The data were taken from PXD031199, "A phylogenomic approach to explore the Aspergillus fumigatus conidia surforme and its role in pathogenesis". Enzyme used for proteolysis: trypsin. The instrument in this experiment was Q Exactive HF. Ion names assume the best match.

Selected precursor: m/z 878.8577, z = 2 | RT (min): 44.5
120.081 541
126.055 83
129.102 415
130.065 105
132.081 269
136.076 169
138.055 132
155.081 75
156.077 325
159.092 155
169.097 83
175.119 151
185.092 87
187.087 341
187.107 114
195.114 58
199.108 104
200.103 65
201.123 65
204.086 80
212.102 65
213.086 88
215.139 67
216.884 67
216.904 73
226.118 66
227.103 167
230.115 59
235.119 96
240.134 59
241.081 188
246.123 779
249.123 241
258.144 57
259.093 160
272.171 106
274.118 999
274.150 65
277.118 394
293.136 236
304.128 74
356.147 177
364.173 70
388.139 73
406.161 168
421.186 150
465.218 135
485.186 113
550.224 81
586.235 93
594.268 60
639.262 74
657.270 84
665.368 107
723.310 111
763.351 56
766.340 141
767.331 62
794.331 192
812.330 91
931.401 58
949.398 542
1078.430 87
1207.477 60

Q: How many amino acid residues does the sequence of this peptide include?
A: Peptide length = 14 residues.

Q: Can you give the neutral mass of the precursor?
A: First m/z − 1.00728, then × 2: 1755.701 Da.

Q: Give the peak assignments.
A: 156.077 y1 +H; 293.136 y2 +H; 364.173 y3 +A; 465.218 y4 +T; 594.268 y5 +E; 723.310 y6 +E; 949.398 y8 +PE; 1078.430 y9 +E; 1207.477 y10 +E; 274.118 b2 +SW; 421.186 b3 +F; 550.224 b4 +E; 931.401 y8-H2O; 246.123 a2; 199.108 int(EP-CO); 227.103 int(EP); 241.081 int(EE-H2O); 249.123 int(FE-CO); 259.093 int(EE); 277.118 int(FE); 356.147 int(EEP); 406.161 int(FEE); 485.186 int(EEEP); 586.235 int(PEEET); 657.270 int(PEEETA); 120.081 imm. F; 159.092 imm. W

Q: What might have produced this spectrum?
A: SWFEEEPEEETAHH - high, 99%

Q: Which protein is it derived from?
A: ATP synthase subunit H, mitochondrial (Aud_003356, A0A8H3NYJ5, Aspergillus udagawae), residues 111 to 124 (not unique: other genes encoding it, 3).

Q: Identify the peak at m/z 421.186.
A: m/z 421.186 is labelled b3, which refers to the first 3 residues (SWF), charge 1+.

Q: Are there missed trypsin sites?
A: There are none.

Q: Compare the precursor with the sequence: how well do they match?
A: The deviation from the calculated m/z of 878.8579 is -0.2 ppm.